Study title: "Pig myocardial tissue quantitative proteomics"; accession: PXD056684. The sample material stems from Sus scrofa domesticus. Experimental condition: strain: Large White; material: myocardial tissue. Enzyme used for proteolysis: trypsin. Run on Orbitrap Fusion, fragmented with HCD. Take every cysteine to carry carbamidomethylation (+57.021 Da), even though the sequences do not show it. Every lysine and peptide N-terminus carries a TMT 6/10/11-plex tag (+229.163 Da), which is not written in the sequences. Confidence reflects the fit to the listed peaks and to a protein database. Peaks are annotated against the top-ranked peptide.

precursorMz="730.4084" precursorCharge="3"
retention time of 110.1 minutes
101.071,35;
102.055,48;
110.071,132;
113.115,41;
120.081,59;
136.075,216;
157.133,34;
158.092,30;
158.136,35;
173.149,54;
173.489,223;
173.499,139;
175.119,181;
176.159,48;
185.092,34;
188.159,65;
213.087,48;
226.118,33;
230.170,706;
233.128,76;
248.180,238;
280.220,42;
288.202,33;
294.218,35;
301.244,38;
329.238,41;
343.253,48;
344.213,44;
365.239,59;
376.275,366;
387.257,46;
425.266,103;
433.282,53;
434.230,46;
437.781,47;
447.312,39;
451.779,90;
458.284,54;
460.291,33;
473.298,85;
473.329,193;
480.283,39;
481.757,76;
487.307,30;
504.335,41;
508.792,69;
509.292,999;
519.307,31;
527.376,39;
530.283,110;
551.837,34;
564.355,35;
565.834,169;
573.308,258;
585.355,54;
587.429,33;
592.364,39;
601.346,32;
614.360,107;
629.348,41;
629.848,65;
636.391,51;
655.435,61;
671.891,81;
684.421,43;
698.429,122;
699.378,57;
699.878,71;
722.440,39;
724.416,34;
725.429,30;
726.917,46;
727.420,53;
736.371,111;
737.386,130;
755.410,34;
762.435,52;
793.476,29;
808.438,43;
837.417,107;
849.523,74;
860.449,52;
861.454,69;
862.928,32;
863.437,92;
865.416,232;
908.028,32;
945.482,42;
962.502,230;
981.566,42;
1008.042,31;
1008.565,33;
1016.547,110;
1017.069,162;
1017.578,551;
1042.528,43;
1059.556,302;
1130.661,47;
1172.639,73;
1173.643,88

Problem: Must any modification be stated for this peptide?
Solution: No reportable modification.

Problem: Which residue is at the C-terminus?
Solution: Residue: arginine (R).

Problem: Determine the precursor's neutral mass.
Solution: (m/z − 1.00728) × 3 = 2188.203 Da.

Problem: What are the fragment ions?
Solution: y1 175.119, y2 288.202, y8 962.502, y8 2+ 481.757, y9 1059.556, y9 2+ 530.283, y10 1172.639, b1 587.429, b1 2+ 294.218, b2 2+ 387.257, b3 2+ 451.779, b4 1017.578, b4 2+ 509.292, b5 1130.661, b5 2+ 565.834, b6 2+ 614.360, b8 2+ 726.917, b9 2+ 762.435, y1-NH3 158.092, y8-NH3 945.482, y9-NH3 1042.528, imm. Q 101.071, imm. E 102.055, imm. Y 136.075, tag ion 230.170, b8 2+ iso1 727.420, y10 iso1 1173.643

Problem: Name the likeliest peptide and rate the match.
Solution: KWEDLPPQAQSYIR 99%

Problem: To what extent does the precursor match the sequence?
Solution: The theoretical m/z is 730.4088, which gives an error of -0.6 ppm.